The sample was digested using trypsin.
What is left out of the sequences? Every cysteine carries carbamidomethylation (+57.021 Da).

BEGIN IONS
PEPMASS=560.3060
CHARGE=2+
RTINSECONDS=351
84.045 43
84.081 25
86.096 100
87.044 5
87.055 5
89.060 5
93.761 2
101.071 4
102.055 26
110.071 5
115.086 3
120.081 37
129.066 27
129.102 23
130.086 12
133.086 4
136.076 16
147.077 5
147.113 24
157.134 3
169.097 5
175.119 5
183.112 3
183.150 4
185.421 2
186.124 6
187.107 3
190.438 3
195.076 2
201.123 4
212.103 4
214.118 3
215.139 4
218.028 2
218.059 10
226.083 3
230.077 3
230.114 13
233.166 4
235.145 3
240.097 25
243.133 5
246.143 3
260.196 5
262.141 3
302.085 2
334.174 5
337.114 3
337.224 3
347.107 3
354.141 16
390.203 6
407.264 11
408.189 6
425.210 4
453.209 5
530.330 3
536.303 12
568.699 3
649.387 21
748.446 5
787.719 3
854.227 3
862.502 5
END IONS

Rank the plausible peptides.
EQNVLEFLK (very strong, 99%)

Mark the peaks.
84.05 E-H2O immonium; 84.08 K-NH3 immonium; 86.10 L/I immonium; 87.06 N immonium; 101.07 Q immonium; 102.06 a1; 120.08 F immonium; 129.10 y1-H2O; 130.09 y1-NH3; 147.11 y1; 186.12 int NV-CO; 214.12 int NV; 215.14 int LE-CO; 230.11 a2; 240.10 b2-H2O; 243.13 int LE; 260.20 y2; 354.14 b3-H2O; 390.20 int LEF; 407.26 y3; 453.21 b4-H2O; 536.30 y4; 649.39 y5; 748.45 y6; 862.50 y7

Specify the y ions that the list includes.
y1, y2, y3, y4, y5, y6 and y7.

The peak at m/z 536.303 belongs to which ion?
m/z 536.303 is due to y4, that is, the last 4 residues (EFLK), charge 1+.

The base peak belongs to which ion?
For m/z 86.096, the assignment is L/I immonium: the immonium ion of leucine or isoleucine.

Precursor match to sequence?
Theoretical m/z 560.3059; mass error +0.2 ppm.